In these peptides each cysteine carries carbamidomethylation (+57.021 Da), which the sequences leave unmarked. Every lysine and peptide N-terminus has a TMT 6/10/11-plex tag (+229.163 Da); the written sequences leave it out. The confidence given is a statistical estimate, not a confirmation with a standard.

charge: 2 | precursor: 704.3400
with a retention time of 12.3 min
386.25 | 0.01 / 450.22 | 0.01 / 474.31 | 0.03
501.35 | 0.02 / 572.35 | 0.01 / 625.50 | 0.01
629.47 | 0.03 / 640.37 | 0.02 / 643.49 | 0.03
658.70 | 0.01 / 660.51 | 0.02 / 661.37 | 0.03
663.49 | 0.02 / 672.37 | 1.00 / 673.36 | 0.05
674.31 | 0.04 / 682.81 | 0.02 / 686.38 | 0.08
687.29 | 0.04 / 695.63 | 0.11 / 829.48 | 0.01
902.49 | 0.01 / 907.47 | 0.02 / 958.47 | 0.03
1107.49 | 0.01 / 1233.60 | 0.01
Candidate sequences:
1. AAEAEQEM[Oxidation]QR - 0.90
PTMs: oxidation on M8
Formula: C53[13C]4H95N16[15N]O22S
Calculated mass: 1406.6663 Da
Error: -0.6 ppm
Matched intensity: 12%
Backbone bonds with an ion: 5 of 9
Protein's organism: Homo sapiens
Peak assignments: 450.22 [y3+], 501.35 [b3+], 572.35 [b4+], 829.48 [b6+], 958.47 [b7+], 1233.60 [b9+], 695.63 [prec-H2O++]

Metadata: In terms of species, the sample is from Homo sapiens. The proteins were cleaved with trypsin. Acquisition details: instrument Orbitrap Fusion Lumos, fragmentation CID. Fragment masses are of low resolution, good to about 0.5 m/z.